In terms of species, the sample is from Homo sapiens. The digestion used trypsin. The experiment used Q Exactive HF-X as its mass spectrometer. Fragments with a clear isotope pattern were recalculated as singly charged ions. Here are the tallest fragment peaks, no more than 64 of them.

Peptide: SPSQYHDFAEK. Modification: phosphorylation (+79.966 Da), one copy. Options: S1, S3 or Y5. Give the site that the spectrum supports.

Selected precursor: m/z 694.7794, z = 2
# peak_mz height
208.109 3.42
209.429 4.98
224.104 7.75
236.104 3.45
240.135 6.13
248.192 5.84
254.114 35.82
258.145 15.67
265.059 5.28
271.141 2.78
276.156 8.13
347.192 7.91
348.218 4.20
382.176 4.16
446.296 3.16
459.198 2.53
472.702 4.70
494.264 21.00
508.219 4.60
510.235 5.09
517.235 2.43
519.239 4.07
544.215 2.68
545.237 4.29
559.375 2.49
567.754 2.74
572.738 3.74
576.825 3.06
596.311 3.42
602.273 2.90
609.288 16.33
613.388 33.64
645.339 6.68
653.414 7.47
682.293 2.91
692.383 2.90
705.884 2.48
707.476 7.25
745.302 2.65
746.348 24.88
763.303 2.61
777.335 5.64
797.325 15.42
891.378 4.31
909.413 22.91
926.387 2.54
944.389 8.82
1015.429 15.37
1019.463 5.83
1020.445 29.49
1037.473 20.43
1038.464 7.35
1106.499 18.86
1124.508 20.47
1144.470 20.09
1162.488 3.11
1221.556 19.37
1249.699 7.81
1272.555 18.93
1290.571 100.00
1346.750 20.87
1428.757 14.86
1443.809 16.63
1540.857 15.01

Ion(s) b2 at 265.059, y9 at 1124.508 and y10 at 1221.556: match for S1, no match for S3. y7 at 909.413, y8 at 1037.473 and y9 at 1124.508 can be matched with the modification on S1, but not with it on Y5. Answer: S1 (S(ph)PSQYHDFAEK).

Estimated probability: 98%
Assigned peaks:
b3-H3PO4 254.114
y2-H2O 258.145
b2 265.059
y2 276.156
y3 347.192
b4-H3PO4 382.176
b8-H3PO4²⁺ 472.702
y4 494.264
b9-H3PO4²⁺ 508.219
y8-H2O²⁺ 510.235
y8²⁺ 519.239
int QYHD 544.215
b5-H3PO4 545.237
b10-H3PO4²⁺ 572.738
y10-H2O²⁺ 602.273
y5 609.288
b6-H3PO4 682.293
y6 746.348
b7-H3PO4 797.325
y7 909.413
b8-H3PO4 944.389
b9-H3PO4 1015.429
y8-H2O 1019.463
y8-NH3 1020.445
y8 1037.473
y9-H2O 1106.499
y9 1124.508
b10-H3PO4 1144.470
y10 1221.556